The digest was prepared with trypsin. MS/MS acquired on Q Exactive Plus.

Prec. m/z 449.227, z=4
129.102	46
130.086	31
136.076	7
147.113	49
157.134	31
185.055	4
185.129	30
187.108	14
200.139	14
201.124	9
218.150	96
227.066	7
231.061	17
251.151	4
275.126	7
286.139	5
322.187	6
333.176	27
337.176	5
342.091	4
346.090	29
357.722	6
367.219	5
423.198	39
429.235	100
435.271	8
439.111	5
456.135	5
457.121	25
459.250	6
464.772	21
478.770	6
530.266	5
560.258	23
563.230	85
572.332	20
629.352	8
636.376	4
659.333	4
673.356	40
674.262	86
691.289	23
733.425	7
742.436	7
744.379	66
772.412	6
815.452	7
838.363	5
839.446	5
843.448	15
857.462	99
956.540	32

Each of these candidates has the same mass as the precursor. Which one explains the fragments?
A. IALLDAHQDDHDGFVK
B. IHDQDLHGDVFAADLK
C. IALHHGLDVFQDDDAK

Candidate C.

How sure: high, 99%
Assignments: 129.102 [y1-H2O], 130.086 [y1-NH3], 147.113 [y1], 157.134 [a2], 185.129 [b2], 200.139 [y2-H2O], 201.124 [y2-NH3], 218.150 [y2], 231.061 [int DD], 251.151 [int LH], 275.126 [int HH], 286.139 [int GLD], 322.187 [int ALH], 333.176 [y3], 346.090 [int DDD], 423.198 [int HGLD], 429.235 [b8 2+], 435.271 [b4], 478.770 [b9 2+], 563.230 [y5], 572.332 [b5], 629.352 [b6], 674.262 [y6-NH3], 691.289 [y6], 742.436 [b7], 838.363 [y7], 839.446 [b8-H2O], 857.462 [b8], 956.540 [b9]